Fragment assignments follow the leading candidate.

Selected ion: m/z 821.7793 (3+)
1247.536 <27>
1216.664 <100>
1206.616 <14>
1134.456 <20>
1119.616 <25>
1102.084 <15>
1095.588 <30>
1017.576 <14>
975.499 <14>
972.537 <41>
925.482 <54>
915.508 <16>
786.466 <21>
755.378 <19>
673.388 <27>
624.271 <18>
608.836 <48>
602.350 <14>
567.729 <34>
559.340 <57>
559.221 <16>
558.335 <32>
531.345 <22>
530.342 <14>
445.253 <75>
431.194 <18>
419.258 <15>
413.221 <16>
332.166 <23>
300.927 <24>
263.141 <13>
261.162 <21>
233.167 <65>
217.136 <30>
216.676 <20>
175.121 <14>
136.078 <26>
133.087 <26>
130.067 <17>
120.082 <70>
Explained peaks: 120.082 -> imm. F | 233.167 -> a2 | 925.482 -> y8 | 1095.588 -> y10 | 136.078 -> imm. Y | 261.162 -> b2 | 755.378 -> y6 | 130.067 -> y2-NH3++ | 413.221 -> y3 | 1102.084 -> y20++ | 1206.616 -> y11-NH3
Ranking:
1. FLGPVTVYSYLQGIGIINDHEK (90%)
Chemical formula: C115H175N27O33
Monoisotopic mass: 2462.2846 Da
Precursor mass error: +12.8 ppm
Share of listed intensity explained: 30%
Cleavages seen: 5 of 21
Organism: Leuconostoc gelidum
Precursor neutral mass: 2462.316 Da
Residues the ladder does not order: F1-L2, G3-Q12, G13-I14, G15-I16, I17-D19, H20-K22

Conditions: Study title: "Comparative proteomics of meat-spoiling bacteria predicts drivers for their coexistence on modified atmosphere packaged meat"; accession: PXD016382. Experimental condition: material: bacterial cells; medium: meat simulation medium; time: exponential growth phase. Cleaved with trypsin. Measured on Q Exactive HF-X (HCD).